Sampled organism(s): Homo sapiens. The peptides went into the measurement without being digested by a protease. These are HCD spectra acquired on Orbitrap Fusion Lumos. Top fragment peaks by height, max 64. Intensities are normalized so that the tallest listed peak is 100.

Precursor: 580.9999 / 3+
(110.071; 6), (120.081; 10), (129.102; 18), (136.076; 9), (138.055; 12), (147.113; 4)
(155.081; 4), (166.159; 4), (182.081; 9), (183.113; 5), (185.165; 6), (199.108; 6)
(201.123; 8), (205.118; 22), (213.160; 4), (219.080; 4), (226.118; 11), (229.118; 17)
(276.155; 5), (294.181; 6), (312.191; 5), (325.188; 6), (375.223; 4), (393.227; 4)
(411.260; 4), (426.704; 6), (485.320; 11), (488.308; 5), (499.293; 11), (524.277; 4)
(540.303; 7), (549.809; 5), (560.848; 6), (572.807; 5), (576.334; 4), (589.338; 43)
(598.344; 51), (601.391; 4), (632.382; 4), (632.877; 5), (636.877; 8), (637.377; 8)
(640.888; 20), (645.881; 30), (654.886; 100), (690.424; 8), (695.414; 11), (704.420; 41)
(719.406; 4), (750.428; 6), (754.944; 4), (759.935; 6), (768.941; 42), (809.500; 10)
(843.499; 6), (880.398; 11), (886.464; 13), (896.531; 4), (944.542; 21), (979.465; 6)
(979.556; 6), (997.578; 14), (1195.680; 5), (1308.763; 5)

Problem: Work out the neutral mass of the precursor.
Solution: The value is 1739.978 Da, the product of (m/z − 1.00728) and 3.

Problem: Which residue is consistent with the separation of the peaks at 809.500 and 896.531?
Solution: The spacing of 87.031 matches serine (S), whose residue mass is 87.032.

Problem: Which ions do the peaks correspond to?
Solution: [(205.12, "y(2) +VS"), (485.32, "b(4)"), (809.50, "b(7) +PQV"), (896.53, "b(8) +S"), (997.58, "b(9) +T"), (499.29, "b(9) 2+"), (1195.68, "b(11) +PT"), (598.34, "b(11) 2+"), (1308.76, "b(12) +L"), (654.89, "b(12) 2+"), (704.42, "b(13) 2+ +V"), (768.94, "b(14) 2+ +E"), (589.34, "b(11)-H2O 2+"), (645.88, "b(12)-H2O 2+"), (695.41, "b(13)-H2O 2+"), (759.94, "b(14)-H2O 2+"), (185.17, "internal LV-CO"), (199.11, "internal TP"), (201.12, "internal VE-CO"), (213.16, "internal LV"), (226.12, "internal PQ"), (229.12, "internal VE"), (294.18, "internal PTL-H2O"), (312.19, "internal PTL"), (325.19, "internal VPQ"), (411.26, "internal PTLV"), (540.30, "internal PTLVE")]

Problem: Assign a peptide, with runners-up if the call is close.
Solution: TRKVPQVSTPTLVEVS [99%]

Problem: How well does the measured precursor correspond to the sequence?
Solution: Calculation gives m/z 581.0000, hence an error of -0.2 ppm.

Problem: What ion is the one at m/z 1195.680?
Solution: It is b(11) at m/z 1195.680: the first 11 residues (TRKVPQVSTPT), charge 1+.

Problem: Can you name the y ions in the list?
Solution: y2.

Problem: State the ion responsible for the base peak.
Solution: m/z 654.886 represents b(12) 2+, namely the first 12 residues (TRKVPQVSTPTL), charge 2+.